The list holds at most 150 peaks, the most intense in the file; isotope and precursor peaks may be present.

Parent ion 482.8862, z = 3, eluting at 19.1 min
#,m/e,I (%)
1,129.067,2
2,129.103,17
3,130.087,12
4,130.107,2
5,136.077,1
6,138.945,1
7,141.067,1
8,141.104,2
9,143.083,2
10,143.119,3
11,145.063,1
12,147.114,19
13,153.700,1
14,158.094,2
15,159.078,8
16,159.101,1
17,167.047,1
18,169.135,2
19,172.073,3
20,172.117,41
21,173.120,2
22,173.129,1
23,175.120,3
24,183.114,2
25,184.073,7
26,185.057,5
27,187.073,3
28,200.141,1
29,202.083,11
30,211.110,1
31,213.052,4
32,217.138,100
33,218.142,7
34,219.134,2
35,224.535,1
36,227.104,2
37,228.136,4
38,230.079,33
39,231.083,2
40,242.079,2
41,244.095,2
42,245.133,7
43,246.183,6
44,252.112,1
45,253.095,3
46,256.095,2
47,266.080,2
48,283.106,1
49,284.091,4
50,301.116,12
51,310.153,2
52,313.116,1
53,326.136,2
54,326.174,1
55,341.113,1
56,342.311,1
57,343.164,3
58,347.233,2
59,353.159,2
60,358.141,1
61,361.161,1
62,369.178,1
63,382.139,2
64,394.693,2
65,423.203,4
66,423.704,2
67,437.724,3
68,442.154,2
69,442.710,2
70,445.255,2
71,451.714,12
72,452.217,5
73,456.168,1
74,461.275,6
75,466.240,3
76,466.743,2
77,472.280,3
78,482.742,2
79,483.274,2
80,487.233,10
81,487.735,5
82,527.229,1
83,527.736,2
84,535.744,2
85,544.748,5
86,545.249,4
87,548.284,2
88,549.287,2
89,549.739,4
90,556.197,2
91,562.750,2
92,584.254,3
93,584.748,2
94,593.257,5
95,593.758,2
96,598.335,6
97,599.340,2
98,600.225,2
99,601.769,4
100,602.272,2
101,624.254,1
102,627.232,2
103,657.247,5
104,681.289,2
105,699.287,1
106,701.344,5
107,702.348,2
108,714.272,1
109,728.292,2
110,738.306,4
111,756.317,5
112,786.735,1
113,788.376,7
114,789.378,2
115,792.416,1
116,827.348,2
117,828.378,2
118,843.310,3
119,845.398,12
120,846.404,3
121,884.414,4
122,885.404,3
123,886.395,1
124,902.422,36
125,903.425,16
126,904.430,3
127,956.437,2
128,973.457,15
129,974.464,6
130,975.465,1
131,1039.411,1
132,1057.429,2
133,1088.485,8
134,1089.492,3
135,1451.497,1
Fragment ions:
147.114: y1 +K
246.183: y2 +V
347.233: y3 +T
461.275: y4 +N
598.335: y5 +H
701.344: y6 +C
788.376: y7 +S
394.693: y7(2+)
845.398: y8 +G
423.203: y8(2+)
902.422: y9 +G
451.714: y9(2+)
973.457: y10 +A
487.233: y10(2+)
1088.485: y11 +D
544.748: y11(2+)
601.769: y12(2+) +N
245.133: b2 +MI
129.103: y1-H2O
130.087: y1-NH3
828.378: y8-NH3
884.414: y9-H2O
442.710: y9-H2O(2+)
956.437: y10-NH3
535.744: y11-H2O(2+)
593.257: y12-NH3(2+)
527.229: b5-H2O
584.254: b6-H2O
217.138: a2
129.067: AG internal
145.063: GS internal
159.078: DA-CO internal
184.073: GGS-H2O internal
187.073: DA internal
200.141: IN-CO internal
202.083: GGS internal
228.136: IN internal
230.079: ND internal
244.095: DAG internal
252.112: HN internal
301.116: NDA internal
343.164: IND internal
353.159: HNT internal
358.141: NDAG internal
442.154: SCHN internal
456.168: CHNT internal
130.107: y1-H2O+i
218.142: a2+i
231.083: ND internal+i
423.704: y8(2+)+i
452.217: y9(2+)+i
487.735: y10(2+)+i
545.249: y11(2+)+i
593.758: y12-NH3(2+)+i
599.340: y5+i
602.272: y12(2+)+i
702.348: y6+i
789.378: y7+i
846.404: y8+i
903.425: y9+i
904.430: y9+2i
974.464: y10+i
975.465: y10+2i
1089.492: y11+i
Assignment: MINDAGGSCHNTVK (confidence 99%)
Mods: none | Calculated mass: 1445.6391 Da | Precursor error: -1.6 ppm | Precursor neutral mass: 1445.637 Da | Residues whose order the peaks leave open: M1-I2

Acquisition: Proteolysis was carried out with trypsin. Instrument = Orbitrap Exploris 480; fragmentation = HCD.